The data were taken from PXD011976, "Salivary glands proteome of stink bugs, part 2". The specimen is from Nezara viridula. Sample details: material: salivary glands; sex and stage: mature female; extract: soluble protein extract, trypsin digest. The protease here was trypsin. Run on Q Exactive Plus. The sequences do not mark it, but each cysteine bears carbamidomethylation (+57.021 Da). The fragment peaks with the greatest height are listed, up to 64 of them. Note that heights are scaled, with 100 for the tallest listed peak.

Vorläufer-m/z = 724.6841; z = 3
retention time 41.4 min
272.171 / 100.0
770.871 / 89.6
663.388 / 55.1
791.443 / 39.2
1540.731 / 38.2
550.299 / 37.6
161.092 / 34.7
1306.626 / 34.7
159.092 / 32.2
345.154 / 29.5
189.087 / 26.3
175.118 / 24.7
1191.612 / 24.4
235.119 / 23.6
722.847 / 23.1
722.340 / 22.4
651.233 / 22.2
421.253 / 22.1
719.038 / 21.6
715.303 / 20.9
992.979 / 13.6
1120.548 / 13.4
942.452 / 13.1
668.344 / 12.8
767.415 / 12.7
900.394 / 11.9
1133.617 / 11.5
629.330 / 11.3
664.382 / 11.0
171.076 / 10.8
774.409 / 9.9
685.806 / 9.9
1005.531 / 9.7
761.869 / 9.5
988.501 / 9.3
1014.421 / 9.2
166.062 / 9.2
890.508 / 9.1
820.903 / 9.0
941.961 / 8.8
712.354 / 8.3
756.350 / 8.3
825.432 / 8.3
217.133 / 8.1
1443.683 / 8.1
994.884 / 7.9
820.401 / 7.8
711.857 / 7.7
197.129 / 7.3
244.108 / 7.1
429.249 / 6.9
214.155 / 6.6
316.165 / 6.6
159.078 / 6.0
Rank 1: TSTGWVPHDADDVQLEFVR, confident
Modifications: none; Formula: C96H142N26O32; Precursor error: +1.0 ppm; Intensity explained: 67%; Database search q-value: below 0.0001; Protein match: Dolichyl-diphosphooligosaccharide--protein glycosyltransferase 48 kDa subunit (NEZAVI_LOCUS7137, A0A9P0H8L3); Organism: Nezara viridula; Observed mass: 2171.030 Da; Order not fixed by the main ion series: T1-S2, G4-W5, F17-V18
Matched peaks:
272.171 / 100.0 "none"
770.871 / 89.6 "y13²⁺"
663.388 / 55.1 "y5"
791.443 / 39.2 "y6"
1540.731 / 38.2 "y13"
550.299 / 37.6 "y4"
161.092 / 34.7 "a2"
1306.626 / 34.7 "y11"
159.092 / 32.2 "immonium W"
345.154 / 29.5 "int. TGW"
189.087 / 26.3 "b2"
175.118 / 24.7 "y1"
1191.612 / 24.4 "y10"
235.119 / 23.6 "int. PH"
722.847 / 23.1 "y12²⁺ iso1"
722.340 / 22.4 "y12²⁺"
651.233 / 22.2 "int. PHDADD"
421.253 / 22.1 "y3"
719.038 / 21.6 "none"
715.303 / 20.9 "none"
992.979 / 13.6 "none"
1120.548 / 13.4 "y9"
942.452 / 13.1 "none"
668.344 / 12.8 "none"
767.415 / 12.7 "none"
900.394 / 11.9 "none"
1133.617 / 11.5 "none"
629.330 / 11.3 "none"
664.382 / 11.0 "none"
171.076 / 10.8 "b2-H2O"
774.409 / 9.9 "y6-NH3"
685.806 / 9.9 "none"
1005.531 / 9.7 "y8"
761.869 / 9.5 "y13-H2O²⁺"
988.501 / 9.3 "y8-NH3"
1014.421 / 9.2 "none"
166.062 / 9.2 "none"
890.508 / 9.1 "y7"
820.903 / 9.0 "y14²⁺ iso1"
941.961 / 8.8 "y16²⁺"
712.354 / 8.3 "none"
756.350 / 8.3 "none"
825.432 / 8.3 "none"
217.133 / 8.1 "none"
1443.683 / 8.1 "y12"
994.884 / 7.9 "none"
820.401 / 7.8 "y14²⁺"
711.857 / 7.7 "none"
197.129 / 7.3 "int. VP"
244.108 / 7.1 "int. GW"
429.249 / 6.9 "none"
214.155 / 6.6 "none"
316.165 / 6.6 "none"
159.078 / 6.0 "none"